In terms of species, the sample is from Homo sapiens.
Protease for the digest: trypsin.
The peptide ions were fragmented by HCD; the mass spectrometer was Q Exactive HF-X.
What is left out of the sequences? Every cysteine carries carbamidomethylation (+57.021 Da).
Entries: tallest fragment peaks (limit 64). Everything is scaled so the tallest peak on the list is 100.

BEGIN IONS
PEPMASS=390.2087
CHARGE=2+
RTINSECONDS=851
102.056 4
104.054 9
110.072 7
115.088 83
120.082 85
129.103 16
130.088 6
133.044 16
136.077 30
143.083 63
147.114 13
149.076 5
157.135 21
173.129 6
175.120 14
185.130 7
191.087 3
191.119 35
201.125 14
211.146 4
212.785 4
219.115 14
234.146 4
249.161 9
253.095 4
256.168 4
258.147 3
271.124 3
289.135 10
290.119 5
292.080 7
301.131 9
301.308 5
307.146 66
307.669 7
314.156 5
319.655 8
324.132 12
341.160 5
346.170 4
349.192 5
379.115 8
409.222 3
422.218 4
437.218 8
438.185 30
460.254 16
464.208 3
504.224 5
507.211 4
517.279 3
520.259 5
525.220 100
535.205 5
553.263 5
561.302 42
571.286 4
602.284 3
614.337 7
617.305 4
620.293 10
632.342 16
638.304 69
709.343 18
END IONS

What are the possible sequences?
FATGVER, good

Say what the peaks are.
102.056 immonium E, 120.082 immonium F, 175.120 y1, 191.119 a2, 219.115 b2, 258.147 TGV internal, 307.669 y6-H2O^2, 460.254 y4, 561.302 y5, 632.342 y6

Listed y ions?
y1, y4, y5 and y6.